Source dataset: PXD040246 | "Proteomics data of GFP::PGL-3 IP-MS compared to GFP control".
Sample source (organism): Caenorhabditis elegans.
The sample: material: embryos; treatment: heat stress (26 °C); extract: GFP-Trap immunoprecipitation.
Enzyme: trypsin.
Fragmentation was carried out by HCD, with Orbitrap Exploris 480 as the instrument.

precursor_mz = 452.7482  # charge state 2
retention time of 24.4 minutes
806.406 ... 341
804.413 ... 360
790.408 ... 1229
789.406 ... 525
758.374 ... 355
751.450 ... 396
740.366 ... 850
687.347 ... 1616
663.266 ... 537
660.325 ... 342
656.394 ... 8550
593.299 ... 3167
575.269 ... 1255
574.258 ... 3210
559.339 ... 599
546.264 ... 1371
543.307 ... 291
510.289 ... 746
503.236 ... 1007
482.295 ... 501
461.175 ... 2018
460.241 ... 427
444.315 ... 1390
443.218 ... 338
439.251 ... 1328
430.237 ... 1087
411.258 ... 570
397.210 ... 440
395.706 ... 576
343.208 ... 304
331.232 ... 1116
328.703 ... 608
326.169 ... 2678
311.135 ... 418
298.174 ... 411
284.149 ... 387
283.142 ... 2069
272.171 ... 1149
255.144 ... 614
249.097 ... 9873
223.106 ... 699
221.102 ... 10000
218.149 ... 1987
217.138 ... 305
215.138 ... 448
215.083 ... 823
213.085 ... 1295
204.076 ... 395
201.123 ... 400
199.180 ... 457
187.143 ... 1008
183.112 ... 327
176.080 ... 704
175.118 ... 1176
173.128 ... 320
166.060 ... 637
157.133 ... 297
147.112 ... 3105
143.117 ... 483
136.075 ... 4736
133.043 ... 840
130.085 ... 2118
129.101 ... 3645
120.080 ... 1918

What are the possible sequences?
{"(-17.03)-QHPDILAK": "99%"}

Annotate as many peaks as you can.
[(129.10, "y1-H2O"), (130.09, "y1-NH3"), (147.11, "y1"), (201.12, "y2-NH3"), (213.09, "internal-PD"), (218.15, "y2"), (221.10, "a2"), (249.10, "b2"), (326.17, "internal-PDI"), (328.70, "y6^2+"), (331.23, "y3"), (439.25, "internal-PDIL"), (444.32, "y4"), (461.18, "b4"), (510.29, "internal-PDILA"), (546.26, "a5"), (559.34, "y5"), (574.26, "b5"), (656.39, "y6"), (687.35, "b6"), (740.37, "b7-H2O"), (758.37, "b7")]

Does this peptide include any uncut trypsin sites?
No missed cleavages.

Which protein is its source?
Exportin-7 (xpo-7, Q18476), residues 981 to 988.

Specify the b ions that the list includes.
b2, b4, b5, b6 and b7.